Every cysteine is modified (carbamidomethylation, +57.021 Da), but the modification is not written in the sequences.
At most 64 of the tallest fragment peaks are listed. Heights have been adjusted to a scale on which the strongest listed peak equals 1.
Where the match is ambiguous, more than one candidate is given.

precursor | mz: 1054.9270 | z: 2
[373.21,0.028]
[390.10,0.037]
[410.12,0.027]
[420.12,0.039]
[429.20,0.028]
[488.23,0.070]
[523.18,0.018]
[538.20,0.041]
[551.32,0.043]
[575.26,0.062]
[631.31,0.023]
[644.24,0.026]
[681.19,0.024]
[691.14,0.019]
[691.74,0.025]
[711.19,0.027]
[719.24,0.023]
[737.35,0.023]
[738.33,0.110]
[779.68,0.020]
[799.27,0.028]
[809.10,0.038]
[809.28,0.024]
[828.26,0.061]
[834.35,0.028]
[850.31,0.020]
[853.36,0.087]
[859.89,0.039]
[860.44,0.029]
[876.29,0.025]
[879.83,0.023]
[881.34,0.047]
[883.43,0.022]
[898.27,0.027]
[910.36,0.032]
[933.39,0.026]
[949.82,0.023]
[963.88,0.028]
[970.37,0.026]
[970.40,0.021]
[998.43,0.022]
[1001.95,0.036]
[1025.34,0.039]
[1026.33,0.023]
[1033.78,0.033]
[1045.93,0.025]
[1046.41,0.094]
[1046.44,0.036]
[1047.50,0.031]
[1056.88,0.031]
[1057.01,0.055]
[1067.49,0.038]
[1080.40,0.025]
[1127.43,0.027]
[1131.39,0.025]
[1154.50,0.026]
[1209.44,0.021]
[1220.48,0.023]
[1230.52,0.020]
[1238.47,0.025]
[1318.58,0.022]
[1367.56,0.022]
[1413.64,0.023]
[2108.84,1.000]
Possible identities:
- ENFM(ox)CESQTIDYSDPEK (near certain, 99%)
Modified residues: oxidation on M4
Chemical formula: C87H129N21O36S2
Calculated monoisotopic mass: 2107.8351 Da
Precursor mass error: +2.1 ppm
Intensity explained: 55%
Cleavages seen: 8 of 16
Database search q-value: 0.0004
Observed mass: 2107.839 Da
Order not shown by the fragments: E1-N2, F3-M4, C5-Q8, T9-I10, P15-K17
Assignments: 373.21 y3; 488.23 y4; 538.20 b4; 575.26 y5; 681.19 b5-NH3; 738.33 y6; 853.36 y7; 933.39 y15²⁺; 1025.34 b8-NH3; 1045.93 p-H2O²⁺; 1046.41 p-NH3²⁺; 1046.44 p-H2O²⁺+i; 1067.49 y9; 1238.47 b10-H2O; 2108.84 p

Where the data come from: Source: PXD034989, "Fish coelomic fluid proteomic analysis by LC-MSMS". enzyme=trypsin. Spectrometer: timsTOF Pro.